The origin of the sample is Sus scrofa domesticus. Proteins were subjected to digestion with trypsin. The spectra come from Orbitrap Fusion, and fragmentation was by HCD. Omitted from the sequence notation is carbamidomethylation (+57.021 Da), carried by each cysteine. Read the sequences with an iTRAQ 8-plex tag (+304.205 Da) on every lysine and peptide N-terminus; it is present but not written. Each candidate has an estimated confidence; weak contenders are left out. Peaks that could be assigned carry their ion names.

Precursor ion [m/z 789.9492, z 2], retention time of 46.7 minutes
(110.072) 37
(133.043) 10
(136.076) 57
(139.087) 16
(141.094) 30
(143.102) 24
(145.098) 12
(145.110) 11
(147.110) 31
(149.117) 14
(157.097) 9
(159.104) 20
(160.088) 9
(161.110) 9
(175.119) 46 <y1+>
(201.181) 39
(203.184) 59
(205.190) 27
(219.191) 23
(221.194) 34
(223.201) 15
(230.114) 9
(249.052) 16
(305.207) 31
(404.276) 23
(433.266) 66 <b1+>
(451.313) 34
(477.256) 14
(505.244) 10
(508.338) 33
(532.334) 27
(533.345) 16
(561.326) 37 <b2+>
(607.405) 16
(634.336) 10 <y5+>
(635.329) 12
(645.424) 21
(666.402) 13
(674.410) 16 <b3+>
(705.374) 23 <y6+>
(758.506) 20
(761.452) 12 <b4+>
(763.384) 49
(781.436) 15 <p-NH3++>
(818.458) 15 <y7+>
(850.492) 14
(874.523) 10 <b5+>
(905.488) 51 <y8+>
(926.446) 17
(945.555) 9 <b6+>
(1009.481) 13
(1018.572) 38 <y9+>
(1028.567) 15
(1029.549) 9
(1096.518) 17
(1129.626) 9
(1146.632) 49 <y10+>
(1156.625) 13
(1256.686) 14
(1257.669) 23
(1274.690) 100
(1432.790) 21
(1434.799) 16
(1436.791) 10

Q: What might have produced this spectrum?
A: QQISLATQMVR (confidence 99%)

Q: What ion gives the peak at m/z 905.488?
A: You are looking at y8+ at m/z 905.488, which corresponds to the last 8 residues (SLATQMVR), charge 1+.